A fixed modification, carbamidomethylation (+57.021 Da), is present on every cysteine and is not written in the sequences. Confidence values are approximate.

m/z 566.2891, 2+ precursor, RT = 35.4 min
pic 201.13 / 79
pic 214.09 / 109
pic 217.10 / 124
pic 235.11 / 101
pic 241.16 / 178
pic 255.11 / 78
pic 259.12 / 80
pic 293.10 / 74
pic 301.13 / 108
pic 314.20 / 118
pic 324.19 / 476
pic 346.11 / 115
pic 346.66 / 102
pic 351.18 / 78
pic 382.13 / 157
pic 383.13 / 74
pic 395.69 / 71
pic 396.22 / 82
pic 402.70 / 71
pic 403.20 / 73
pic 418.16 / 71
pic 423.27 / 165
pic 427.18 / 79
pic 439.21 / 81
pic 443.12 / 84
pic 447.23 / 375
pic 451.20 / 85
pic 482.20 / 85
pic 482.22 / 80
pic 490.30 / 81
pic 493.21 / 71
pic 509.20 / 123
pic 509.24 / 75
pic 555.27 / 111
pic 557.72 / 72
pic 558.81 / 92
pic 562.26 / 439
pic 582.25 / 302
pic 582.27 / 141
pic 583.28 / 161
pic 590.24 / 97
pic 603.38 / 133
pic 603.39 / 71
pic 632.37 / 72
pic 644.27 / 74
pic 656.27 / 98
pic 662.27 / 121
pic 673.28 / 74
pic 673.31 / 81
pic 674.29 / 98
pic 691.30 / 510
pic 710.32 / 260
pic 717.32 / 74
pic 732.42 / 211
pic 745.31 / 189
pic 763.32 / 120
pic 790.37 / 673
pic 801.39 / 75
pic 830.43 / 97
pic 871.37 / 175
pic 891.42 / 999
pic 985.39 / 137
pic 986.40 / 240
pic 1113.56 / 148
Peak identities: 241.16 b2, 301.13 int(HY), 314.20 a3, 324.19 b3-H2O, 382.13 int(EDH), 395.69 y6++, 402.70 b7-H2O++, 403.20 b7-H2O++ isotope, 423.27 b4-H2O, 447.23 y3, 562.26 y4, 673.31 y5-H2O, 691.30 y5, 790.37 y6, 891.42 y7
Interpretation: [Formyl]-VITVEDHYK (prob. 85%); or other (prob. 15%)
PTMs: formylation on the N-terminus
Calculated monoisotopic mass: 1130.5608 Da
Precursor error: +2.5 ppm
Bonds covered: 5 of 8
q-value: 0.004
Observed mass: 1130.564 Da
Order not shown by the fragments: V1-I2, H7-K9

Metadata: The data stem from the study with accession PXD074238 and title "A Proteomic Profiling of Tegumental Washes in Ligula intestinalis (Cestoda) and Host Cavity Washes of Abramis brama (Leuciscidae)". Experimental condition: extract: PBS wash with protease inhibitors. Peptides were produced with trypsin as the protease. Instrument = timsTOF Pro.